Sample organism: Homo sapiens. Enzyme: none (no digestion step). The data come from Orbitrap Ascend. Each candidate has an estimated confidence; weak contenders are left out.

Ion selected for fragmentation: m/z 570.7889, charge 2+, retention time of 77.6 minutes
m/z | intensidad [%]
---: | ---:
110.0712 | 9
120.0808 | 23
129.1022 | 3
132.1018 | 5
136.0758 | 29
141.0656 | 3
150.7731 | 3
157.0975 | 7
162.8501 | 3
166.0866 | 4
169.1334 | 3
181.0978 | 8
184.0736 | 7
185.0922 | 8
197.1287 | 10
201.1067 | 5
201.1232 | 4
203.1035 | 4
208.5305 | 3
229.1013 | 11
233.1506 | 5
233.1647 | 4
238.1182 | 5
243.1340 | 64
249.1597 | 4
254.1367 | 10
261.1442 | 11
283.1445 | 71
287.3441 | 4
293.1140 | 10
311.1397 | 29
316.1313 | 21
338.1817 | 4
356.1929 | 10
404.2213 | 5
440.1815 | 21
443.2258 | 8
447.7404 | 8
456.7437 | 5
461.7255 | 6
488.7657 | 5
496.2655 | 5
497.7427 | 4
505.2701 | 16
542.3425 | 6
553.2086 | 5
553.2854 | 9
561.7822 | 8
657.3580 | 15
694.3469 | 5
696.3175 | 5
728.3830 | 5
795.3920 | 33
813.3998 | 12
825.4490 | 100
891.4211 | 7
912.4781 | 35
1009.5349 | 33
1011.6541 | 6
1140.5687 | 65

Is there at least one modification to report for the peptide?
The answer is no.

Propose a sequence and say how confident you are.
MPSPATLSHSL (99%)

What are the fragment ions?
imm H (110.0712); y1 (132.1018); a2 (201.1067); y2-H2O (201.1232); b2 (229.1013); b3 (316.1313); y3-H2O (338.1817); y3 (356.1929); y8-H2O²⁺ (404.2213); y4 (443.2258); y9-H2O²⁺ (447.7404); y9²⁺ (456.7437); b9²⁺ (461.7255); y10-H2O²⁺ (496.2655); y10²⁺ (505.2701); parent-H2O²⁺ (561.7822); y6 (657.3580); y8 (825.4490); y9 (912.4781); y10 (1009.5349); parent (1140.5687)